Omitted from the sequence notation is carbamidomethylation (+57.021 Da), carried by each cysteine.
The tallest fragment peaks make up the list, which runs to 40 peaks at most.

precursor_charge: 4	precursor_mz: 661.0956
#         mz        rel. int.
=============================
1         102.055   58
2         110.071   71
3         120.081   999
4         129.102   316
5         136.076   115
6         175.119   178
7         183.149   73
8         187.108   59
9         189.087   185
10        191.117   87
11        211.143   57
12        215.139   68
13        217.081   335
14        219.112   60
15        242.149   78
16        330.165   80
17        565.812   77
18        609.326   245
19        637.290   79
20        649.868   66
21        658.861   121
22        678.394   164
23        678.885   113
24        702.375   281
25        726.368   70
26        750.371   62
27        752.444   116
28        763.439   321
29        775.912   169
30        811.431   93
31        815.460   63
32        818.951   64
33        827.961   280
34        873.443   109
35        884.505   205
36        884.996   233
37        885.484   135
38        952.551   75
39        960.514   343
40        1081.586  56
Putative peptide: AGLQNELFFAFSVSSLDTEKGPKR - fairly confident, 90%
Modifications: none; Formula: C119H185N31O37; Theoretical neutral mass: 2640.3548 Da; Mass error: -0.6 ppm; Intensity explained: 52%; From protein: Zona pellucida-binding protein 1 (ZPBP, Q9BS86); Residues: 224-247; Precursor neutral mass: 2640.353 Da
Fragment assignments: 120.081 is imm(F), 217.081 is int. DT, 702.375 is y13 2+, 609.326 is y11 2+, 189.087 is int. DT-CO, 175.119 is y1, 775.912 is y14 2+, 658.861 is y12 2+, 873.443 is b8, 811.431 is y15 2+, 191.117 is int. FA-CO, 330.165 is int. LDT, 242.149 is b3, 565.812 is y10 2+, 726.368 is b7, 219.112 is int. FA, 187.108 is int. SV, 102.055 is imm(E)

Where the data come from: Species of origin: Homo sapiens. Ejaculated human spermatozoa proteins fractionated and trypsin-digested; shotgun LC-MS/MS on Q Exactive instruments, with targeted LC-SRM and immunohistochemistry validation. Conditions of this sample: material: ejaculated spermatozoa. Digestion enzyme: trypsin. Peptides were fragmented with HCD.